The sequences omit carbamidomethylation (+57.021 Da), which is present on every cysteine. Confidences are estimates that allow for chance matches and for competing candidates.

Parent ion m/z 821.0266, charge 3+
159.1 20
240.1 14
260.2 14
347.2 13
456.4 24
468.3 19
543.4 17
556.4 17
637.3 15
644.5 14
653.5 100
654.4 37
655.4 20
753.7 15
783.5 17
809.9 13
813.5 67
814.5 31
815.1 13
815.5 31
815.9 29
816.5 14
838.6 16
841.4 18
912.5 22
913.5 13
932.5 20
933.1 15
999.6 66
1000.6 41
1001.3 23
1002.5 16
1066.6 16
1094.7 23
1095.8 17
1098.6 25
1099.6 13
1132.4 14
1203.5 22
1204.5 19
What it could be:
1. EHDCIWCMACVSVCPPQAIK, near certain
Monoisotopic mass: 2460.0517 Da
Species: Nitrosopumilus maritimus
Observed mass: 2460.058 Da
Ions assigned:
159.1 Imm-W
260.2 y2
556.4 y5
637.3 b5-H2O
653.5 y6
654.4 y6 iso1
813.5 y7
814.5 y7 iso1
815.1 precursor-H2O^3
815.9 b13-H2O^2
841.4 b6
912.5 y8
913.5 y8 iso1
999.6 y9
1000.6 y9 iso1
1098.6 y10
1099.6 y10 iso1
1132.4 b8
1203.5 b9
1204.5 b9 iso1

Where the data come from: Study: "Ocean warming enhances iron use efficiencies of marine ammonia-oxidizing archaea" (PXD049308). In terms of species, the sample is from Nitrosopumilus maritimus SCM1. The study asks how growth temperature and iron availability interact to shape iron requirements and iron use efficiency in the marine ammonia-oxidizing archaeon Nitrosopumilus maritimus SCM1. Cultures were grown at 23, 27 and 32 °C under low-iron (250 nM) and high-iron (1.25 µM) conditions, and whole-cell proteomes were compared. Sample details: strain: SCM1; material: whole cells; medium: trace metal clean medium with 1 mM ammonia. Proteins were digested with trypsin. Note that the instrument was Orbitrap Fusion. MS2 resolution: low (0.5 m/z tolerance).